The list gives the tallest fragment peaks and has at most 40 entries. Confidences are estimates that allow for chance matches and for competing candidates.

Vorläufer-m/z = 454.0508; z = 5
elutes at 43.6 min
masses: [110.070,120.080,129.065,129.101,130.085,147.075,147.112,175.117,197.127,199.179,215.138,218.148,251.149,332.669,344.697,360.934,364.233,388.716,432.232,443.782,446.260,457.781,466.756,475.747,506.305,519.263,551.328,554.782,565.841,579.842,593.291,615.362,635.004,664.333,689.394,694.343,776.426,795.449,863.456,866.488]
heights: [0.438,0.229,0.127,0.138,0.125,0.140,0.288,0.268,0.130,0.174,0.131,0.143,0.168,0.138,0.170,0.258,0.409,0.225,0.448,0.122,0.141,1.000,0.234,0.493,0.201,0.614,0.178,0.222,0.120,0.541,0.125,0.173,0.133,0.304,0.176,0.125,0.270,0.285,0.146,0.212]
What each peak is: 147.112 y1+, 689.394 y6+, 776.426 y7+, 388.716 y7++, 863.456 y8+, 432.232 y8++, 475.747 y9++, 519.263 y10++, 554.782 y11++, 635.004 y18+++, 364.233 b3+, 457.781 b8++, 506.305 b9++, 579.842 b10++, 615.362 b11++, 129.101 y1-H2O+, 130.085 y1-NH3+, 199.179 a2+, 197.127 internal TL-H2O, 215.138 internal TL, 251.149 internal LH, 551.328 internal PSRPL, 110.070 Imm-H, 120.080 Imm-F
Hits:
#1 ILHPSRPLPFASSSSTLRGDK, very high, 99%
PTMs: none; Theoretical neutral mass: 2265.2230 Da; Precursor mass error: -2.4 ppm; Share of listed intensity explained: 71%; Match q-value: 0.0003; Precursor neutral mass: 2265.218 Da

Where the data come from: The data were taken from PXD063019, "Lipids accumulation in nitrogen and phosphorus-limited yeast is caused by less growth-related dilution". Organisms in this study: Yarrowia lipolytica and Rhodotorula toruloides. Recorded for this sample: strain: IFO0880; material: cells; method: label-free data-dependent acquisition, Orbitrap Fusion Lumos. Cleaved with trypsin. Fragmentation mode: HCD.